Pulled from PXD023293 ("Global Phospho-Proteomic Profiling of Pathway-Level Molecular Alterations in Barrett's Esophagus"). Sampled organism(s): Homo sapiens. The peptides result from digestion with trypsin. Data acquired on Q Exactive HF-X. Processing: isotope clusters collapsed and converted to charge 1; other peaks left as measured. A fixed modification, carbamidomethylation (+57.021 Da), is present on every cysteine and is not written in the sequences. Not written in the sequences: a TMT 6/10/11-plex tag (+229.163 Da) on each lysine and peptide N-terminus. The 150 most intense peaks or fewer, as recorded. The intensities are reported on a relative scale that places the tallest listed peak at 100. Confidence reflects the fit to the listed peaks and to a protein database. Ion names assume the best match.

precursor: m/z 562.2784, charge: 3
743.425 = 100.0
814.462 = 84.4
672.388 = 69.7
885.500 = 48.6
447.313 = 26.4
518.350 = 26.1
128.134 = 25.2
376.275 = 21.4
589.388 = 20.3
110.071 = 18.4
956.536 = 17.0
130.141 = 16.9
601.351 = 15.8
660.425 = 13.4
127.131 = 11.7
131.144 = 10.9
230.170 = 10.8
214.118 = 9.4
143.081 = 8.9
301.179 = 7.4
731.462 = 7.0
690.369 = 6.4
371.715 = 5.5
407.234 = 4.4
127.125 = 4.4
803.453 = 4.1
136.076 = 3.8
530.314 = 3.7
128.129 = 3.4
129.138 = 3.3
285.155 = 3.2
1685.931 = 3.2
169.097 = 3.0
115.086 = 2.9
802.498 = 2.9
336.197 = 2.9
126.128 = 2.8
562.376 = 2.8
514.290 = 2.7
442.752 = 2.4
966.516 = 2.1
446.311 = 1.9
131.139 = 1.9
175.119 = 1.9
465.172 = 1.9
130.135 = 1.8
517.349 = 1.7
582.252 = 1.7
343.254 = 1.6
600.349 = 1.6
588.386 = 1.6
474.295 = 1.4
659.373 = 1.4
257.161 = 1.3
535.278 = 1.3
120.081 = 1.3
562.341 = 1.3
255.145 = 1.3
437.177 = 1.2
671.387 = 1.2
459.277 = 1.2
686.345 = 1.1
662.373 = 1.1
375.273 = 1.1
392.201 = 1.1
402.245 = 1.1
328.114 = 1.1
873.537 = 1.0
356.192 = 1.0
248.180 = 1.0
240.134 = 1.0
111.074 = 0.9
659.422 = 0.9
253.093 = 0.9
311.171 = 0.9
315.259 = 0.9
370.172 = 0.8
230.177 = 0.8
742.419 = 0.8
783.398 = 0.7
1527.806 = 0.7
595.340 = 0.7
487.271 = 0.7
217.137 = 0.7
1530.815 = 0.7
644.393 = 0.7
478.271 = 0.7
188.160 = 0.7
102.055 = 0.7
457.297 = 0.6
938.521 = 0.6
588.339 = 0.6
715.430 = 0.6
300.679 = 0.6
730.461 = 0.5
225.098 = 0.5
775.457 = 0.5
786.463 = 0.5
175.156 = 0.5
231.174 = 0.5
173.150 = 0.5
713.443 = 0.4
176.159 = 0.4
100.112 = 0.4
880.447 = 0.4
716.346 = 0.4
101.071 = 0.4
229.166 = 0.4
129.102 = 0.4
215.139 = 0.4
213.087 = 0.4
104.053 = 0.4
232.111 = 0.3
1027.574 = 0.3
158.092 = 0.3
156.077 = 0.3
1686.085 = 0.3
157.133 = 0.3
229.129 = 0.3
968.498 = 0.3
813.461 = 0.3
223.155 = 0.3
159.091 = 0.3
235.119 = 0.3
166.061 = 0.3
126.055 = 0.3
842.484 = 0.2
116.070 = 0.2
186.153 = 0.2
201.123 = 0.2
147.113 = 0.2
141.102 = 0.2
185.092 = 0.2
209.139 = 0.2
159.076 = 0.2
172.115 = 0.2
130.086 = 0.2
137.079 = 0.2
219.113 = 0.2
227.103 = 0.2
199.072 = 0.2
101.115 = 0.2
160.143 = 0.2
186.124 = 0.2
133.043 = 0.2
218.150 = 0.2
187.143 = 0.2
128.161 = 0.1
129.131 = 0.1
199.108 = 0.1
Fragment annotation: y2 at 255.145, y3 at 370.172, y5 at 582.252, b1 at 343.254, b2 at 474.295, b4 at 690.369, b5 at 803.453, b6 at 966.516, a1 at 315.259, a4 at 662.373, a5 at 775.457, a6 at 938.521, immonium E at 102.055, immonium M at 104.053, immonium H at 110.071, immonium Y at 136.076, cleaved tag at 230.170, tag reporter at 126.128, tag reporter at 127.125, tag reporter at 127.131, tag reporter at 128.129, tag reporter at 128.134, tag reporter at 129.131, tag reporter at 129.138, tag reporter at 130.135, tag reporter at 130.141, tag reporter at 131.139, tag reporter at 131.144, immonium H isotope at 111.074, immonium Y isotope at 137.079, cleaved tag isotope at 231.174
First choice: LMSELYHPDDHV
Chance of being right: 85%
Modifications: only the fixed ones
Precursor error: +0.3 ppm
Bond coverage: 8 of 11
Protein: Translation initiation factor eIF2B subunit beta (EIF2B2, P49770)
Residues: 339-350
Termini: one end was not made by the enzyme